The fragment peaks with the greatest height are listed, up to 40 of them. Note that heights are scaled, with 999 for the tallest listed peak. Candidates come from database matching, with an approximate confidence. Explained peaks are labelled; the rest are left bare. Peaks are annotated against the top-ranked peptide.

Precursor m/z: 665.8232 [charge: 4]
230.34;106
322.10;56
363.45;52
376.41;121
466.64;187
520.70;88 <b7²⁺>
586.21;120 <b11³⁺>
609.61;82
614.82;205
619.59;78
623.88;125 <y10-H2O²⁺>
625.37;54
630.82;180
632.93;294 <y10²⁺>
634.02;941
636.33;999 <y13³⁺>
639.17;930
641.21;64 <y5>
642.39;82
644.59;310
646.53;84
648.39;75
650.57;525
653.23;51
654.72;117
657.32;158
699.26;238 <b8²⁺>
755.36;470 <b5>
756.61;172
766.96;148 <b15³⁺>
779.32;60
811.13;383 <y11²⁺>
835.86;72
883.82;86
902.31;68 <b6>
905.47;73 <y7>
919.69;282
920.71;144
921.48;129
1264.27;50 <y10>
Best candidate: (+229.16)-ESPPDFHK(+229.16)PM(+15.99)DTYYDSTR, probability 90%
Mods: a TMT 6/10/11-plex tag on the N-terminus, a TMT 6/10/11-plex tag on K8 and oxidation on M10
Chemical formula: C112[13C]8H176N26[15N]2O38S
Theoretical neutral mass: 2659.2630 Da
Cleavages seen: 7 of 17
Species: Homo sapiens
Measured neutral mass: 2659.264 Da
Order not fixed by the main ion series: E1-D5, P9-D11, T12-Y13, Y14-D15, S16-R18

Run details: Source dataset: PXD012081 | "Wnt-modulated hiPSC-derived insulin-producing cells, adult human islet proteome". Species of origin: Homo sapiens. The sample: run type: fraction series; material: hiPSC-derived pancreatic endocrine cells and adult pancreatic islets (mixed in TMT pool); extract: basic pH reversed-phase peptide fraction. Proteolysis: trypsin. Tandem mass spectra were obtained on Orbitrap Fusion by means of CID fragmentation. Expect fragment mass errors of up to 0.5 m/z.